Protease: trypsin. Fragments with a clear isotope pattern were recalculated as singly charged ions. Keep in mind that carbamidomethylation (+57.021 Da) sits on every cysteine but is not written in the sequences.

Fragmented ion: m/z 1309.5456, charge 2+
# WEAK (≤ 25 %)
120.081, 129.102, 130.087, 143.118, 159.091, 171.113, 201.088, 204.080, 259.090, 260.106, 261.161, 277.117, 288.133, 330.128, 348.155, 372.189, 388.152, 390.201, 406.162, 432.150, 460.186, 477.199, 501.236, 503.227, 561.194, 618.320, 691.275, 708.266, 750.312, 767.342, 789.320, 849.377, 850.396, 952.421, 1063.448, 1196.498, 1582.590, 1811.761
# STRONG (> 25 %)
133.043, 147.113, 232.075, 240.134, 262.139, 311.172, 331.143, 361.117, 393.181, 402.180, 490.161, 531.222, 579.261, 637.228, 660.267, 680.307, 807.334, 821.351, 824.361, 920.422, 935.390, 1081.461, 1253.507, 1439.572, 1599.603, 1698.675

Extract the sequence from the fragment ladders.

Precursor neutral mass is 2617.077 Da (m/z 1309.5456, charge state 2+).

The y ladder begins at 19.018 (water plus a proton) and is read from the C-terminus:
y1 147.113: +128.095 = K
y2 262.139: +115.026 = D
y3 393.181: +131.042 = M
y4 579.261: +186.080 = W
y5 680.307: +101.046 = T
y6 767.342: +87.035 = S
y7 824.361: +57.019 = G
y8 952.421: +128.060 = Q
y9 1081.461: +129.040 = E
y10 1196.498: +115.037 = D
y11 1253.507: +57.009 = G
y(n) 1439.572: +186.065 = a gap that could be W, or A + D, or E + G
y(n) 1599.603: +160.031 = C(+57.02)
y(n) 1698.675: +99.072 = V
y(n) 1811.761: +113.086 = L/I
How far from the last y ion to MH+? 806.32 = a stretch of undetermined residues

The b ions, taken from the N-terminus, build up from a proton (1.007):
b2 171.113: +170.106 = a gap that could be A + V, or G + L/I
b3 331.143: +160.030 = C(+57.02)
b4 402.180: +71.037 = A
b5 531.222: +129.042 = E
b6 660.267: +129.045 = E
b7 807.334: +147.067 = F
b8 920.422: +113.088 = L/I

These steps get as far as <gap 170.106>CAEEFLVC<gap 186.065>GDEQGSTWMDK, leaving the gaps open. L is written for L/I.

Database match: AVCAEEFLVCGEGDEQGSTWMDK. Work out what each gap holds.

170.106: AV, 170.106 by calculation
186.065: GE, 186.064 by calculation
Calculated mass 2617.077 Da; observed 2617.077 Da.

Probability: 99%
Fragment ions: 361.117 is internal CAE, 1599.603 is y14+, 824.361 is y7+, 133.043 is Imm-C(cam), 331.143 is b3+, 579.261 is y4+, 393.181 is y3+, 1439.572 is y13+, 262.139 is y2+, 1253.507 is y11+, 232.075 is internal CA, 490.161 is internal CAEE, 807.334 is b7+, 680.307 is y5+, 1081.461 is y9+, 660.267 is b6+, 920.422 is b8+, 935.390 is y8-NH3+, 402.180 is b4+, 147.113 is y1+, 531.222 is b5+, 1698.675 is y15+, 1811.761 is y16+, 767.342 is y6+, 143.118 is a2+, 406.162 is internal EEF, 159.091 is Imm-W, 952.421 is y8+, 201.088 is internal AE, 750.312 is y6-NH3+, 330.128 is internal AEE, 129.102 is y1-H2O+, 1063.448 is y9-H2O+, 372.189 is internal EFL-H2O, 171.113 is b2+, 477.199 is internal AEEF, 260.106 is internal VC, 1582.590 is y14-NH3+, 204.080 is internal CA-CO, 503.227 is a5+, 288.133 is internal TW, 460.186 is internal VCAE, 259.090 is internal EE, 277.117 is internal EF, 388.152 is internal EEF-H2O, 261.161 is internal FL, 120.081 is Imm-F, 130.087 is y1-NH3+, 390.201 is internal EFL, 1196.498 is y10+, 789.320 is b7-H2O+